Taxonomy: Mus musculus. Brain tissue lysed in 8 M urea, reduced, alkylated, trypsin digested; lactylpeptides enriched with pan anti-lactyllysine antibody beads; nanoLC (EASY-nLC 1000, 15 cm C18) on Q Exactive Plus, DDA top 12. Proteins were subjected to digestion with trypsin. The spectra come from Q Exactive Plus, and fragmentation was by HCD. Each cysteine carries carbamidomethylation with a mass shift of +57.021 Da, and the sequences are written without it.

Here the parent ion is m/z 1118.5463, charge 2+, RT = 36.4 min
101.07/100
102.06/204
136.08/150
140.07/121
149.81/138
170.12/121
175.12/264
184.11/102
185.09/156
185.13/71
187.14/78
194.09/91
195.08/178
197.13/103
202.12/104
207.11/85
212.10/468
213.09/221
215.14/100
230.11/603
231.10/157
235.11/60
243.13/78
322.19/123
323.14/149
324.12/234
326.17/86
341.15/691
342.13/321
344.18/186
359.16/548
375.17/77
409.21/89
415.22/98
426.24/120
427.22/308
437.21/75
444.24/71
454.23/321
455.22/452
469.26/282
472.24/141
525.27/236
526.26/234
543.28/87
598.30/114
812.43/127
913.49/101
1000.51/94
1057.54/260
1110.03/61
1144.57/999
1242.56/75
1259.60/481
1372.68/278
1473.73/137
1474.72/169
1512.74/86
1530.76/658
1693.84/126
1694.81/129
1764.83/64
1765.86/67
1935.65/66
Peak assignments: {"y1": 175.12, "y2": 322.19, "y3": 469.26, "y4": 598.30, "y5": 812.43, "y6": 913.49, "y7": 1000.51, "y8": 1057.54, "y9": 1144.57, "y10": 1259.60, "y11": 1372.68, "y12": 1473.73, "y13": 1530.76, "y15": 1764.83, "b2": 230.11, "b3": 359.16, "b4": 472.24, "b5": 543.28, "y10-NH3": 1242.56, "y13-H2O": 1512.74, "b2-H2O": 212.10, "b2-NH3": 213.09, "b3-H2O": 341.15, "b3-NH3": 342.13, "b4-H2O": 454.23, "b4-NH3": 455.22, "b5-H2O": 525.27, "b5-NH3": 526.26, "a1": 101.07, "a2": 202.12, "a4": 444.24, "precursor-NH3 2+": 1110.03, "int. IA": 185.13, "int. TL-CO": 187.14, "int. TL-H2O": 197.13, "int. AY-CO": 207.11, "int. TL": 215.14, "int. AY": 235.11, "int. EI": 243.13, "int. K[hydroxyisobutyryl]E-H2O": 326.17, "int. K[hydroxyisobutyryl]E": 344.18, "int. TEIA": 415.22, "imm E": 102.06, "imm Y": 136.08, "y12 M+1": 1474.72}
Proposed peptide: QTEIAYGTLDSGSTK[hydroxyisobutyryl]EFFR
Confidence: 90%
Alternative assignments: none
Modifications: hydroxyisobutyrylation on K15 | Monoisotopic mass: 2235.0695 Da | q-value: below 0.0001 | Stretches of unproven order: Q1-T2